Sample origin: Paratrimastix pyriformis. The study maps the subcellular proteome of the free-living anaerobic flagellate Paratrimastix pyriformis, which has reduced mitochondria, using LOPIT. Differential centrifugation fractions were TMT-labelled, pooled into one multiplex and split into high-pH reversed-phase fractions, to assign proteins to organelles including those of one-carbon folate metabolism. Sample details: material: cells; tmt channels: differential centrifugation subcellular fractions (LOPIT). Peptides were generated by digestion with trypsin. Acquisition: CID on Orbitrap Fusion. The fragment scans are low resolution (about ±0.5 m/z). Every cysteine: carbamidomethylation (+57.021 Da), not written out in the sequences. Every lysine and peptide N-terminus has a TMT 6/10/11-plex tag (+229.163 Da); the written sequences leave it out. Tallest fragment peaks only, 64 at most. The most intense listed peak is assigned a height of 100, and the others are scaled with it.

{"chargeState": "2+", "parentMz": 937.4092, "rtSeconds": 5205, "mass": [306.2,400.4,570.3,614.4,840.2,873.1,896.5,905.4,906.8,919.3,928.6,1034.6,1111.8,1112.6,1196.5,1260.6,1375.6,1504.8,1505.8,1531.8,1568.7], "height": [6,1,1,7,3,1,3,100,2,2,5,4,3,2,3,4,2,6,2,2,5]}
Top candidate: LGVDCMETGNM(+15.99)DMR
Confidence in the match: 0.95
Next best: nothing close
PTMs: oxidation on M11
Elemental formula: C70[13C]4H125N20[15N]O27S4
Monoisotopic mass: 1872.8041 Da
Precursor error: -0.1 ppm
Intensity explained: 84%
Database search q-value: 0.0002
Protein's organism: Paratrimastix pyriformis
Residues whose order the peaks leave open: C5-M6, T8-D12, M13-R14
Assigned peaks: 306.2 (y2), 840.2 (y7), 1260.6 (y10), 1375.6 (y11), 1531.8 (y13), 400.4 (b2), 614.4 (b4), 905.4 (b6), 1034.6 (b7), 1568.7 (b12), 928.6 (p-H2O^2)